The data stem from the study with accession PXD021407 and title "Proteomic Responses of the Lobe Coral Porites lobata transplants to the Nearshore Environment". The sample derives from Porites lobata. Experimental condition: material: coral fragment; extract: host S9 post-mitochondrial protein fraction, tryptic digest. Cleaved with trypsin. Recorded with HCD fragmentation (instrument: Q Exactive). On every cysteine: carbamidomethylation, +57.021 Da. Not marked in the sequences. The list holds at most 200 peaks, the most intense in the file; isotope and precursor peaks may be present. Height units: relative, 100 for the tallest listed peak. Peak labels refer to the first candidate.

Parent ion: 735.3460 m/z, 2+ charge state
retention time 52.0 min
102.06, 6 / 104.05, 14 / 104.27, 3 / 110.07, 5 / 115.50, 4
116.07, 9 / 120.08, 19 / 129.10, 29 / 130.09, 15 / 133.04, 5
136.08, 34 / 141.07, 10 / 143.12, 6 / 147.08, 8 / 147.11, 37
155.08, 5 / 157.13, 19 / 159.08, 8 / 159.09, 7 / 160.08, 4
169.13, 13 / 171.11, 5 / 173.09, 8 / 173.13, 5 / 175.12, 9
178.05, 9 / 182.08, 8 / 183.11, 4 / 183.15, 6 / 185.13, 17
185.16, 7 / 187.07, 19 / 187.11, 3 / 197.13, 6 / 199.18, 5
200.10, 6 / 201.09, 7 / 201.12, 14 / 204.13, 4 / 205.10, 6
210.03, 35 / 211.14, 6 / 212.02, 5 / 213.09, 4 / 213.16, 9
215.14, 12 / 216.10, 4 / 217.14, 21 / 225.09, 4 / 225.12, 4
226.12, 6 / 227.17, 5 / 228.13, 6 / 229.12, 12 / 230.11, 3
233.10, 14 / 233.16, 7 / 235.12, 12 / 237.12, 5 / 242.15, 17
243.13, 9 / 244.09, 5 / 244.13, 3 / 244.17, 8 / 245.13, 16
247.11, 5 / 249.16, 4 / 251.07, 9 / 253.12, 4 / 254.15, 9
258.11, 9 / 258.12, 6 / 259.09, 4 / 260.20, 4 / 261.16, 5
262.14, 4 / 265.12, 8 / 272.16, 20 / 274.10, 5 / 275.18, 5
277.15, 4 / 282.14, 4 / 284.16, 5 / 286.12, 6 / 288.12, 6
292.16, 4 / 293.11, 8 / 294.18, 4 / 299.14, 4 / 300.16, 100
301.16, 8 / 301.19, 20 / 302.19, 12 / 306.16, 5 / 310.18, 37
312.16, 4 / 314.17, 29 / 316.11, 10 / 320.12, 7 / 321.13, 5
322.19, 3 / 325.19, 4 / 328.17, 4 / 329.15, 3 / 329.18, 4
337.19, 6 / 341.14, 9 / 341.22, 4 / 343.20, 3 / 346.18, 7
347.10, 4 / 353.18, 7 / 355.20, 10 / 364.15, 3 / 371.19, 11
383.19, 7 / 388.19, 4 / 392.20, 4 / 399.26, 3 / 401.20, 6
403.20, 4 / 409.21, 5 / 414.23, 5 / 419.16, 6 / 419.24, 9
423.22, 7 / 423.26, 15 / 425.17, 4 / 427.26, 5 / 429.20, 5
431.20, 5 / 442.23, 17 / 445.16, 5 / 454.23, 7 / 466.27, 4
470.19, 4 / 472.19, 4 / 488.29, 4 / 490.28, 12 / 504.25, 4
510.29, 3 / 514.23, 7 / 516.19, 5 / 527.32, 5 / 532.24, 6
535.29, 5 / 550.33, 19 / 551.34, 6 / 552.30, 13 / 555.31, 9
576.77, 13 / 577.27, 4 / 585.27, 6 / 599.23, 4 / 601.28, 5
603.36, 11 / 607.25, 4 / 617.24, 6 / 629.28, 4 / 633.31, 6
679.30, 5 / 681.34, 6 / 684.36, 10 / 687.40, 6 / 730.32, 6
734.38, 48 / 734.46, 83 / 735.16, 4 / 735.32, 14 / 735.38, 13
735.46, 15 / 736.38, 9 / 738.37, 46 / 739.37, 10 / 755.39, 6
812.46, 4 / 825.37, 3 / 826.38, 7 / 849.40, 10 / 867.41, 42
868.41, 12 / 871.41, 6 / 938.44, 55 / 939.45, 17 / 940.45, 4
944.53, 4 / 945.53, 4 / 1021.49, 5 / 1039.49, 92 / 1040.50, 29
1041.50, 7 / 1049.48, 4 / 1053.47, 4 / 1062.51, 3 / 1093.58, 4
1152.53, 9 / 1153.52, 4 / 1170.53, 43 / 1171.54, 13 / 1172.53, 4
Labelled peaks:
- b3, 300.16
- y9, 1039.49
- y8, 938.44
- y6, 738.37
- y10, 1170.53
- y7, 867.41
- y2, 310.18
- y1, 147.11
- imm(Y), 136.08
- y1-18, 129.10
- y9+i, 1040.50
- internal IM-28, 217.14
- a3, 272.16
- b2, 187.07
- y8+i, 939.45
- internal IM, 245.13
- y3, 423.26
- y1-17, 130.09
- imm(M), 104.05
- internal DI-28, 201.12
- internal MT, 233.10
- y10-18^2, 576.77
- y10+i, 1171.54
- y4, 552.30
- y7+i, 868.41
- internal DI, 229.12
- internal EI-28, 215.14
- internal EGE, 316.11
- y7-18, 849.40
- y6+i, 739.37
- internal EI, 243.13
- y10-18, 1152.53
- internal AEG, 258.11
- a2, 159.08
- b3+i, 301.16
- internal TA, 173.09
- internal AE, 201.09
- internal IMT, 346.18
- b5-18, 514.23
- y9+2i, 1041.50
- y11-18^2, 633.31
- b5, 532.24
- b6-18, 585.27
- y5, 681.34
- imm(E), 102.06
- internal MT-28, 205.10
- y9-18, 1021.49
- internal TA-18, 155.08
- internal EGEE, 445.16
- b4, 431.20
- internal GEEI, 429.20
- internal IY-28, 249.16
- internal IMT-18, 328.17
- y10-18^2+i, 577.27
- a5, 504.25
- internal IY, 277.15
- b3-18, 282.14
- y10+2i, 1172.53
- a4, 403.20
- internal EI-18, 225.12
- y8+2i, 940.45
- internal EE, 259.09
- y2-18, 292.16
Match: ADIMTAEGEEIYK
Confidence in the match: very strong, 99%
Modifications: none; Elemental formula: C63H100N14O24S; Mass error: +1.3 ppm; Cleavages seen: 11 of 12; Source protein: Transferrin-like domain-containing protein (PLOB_00018976, A0ABN8RDS0); Residues: 124-136; Precursor neutral mass: 1468.677 Da; Order not fixed by the main ion series: A1-D2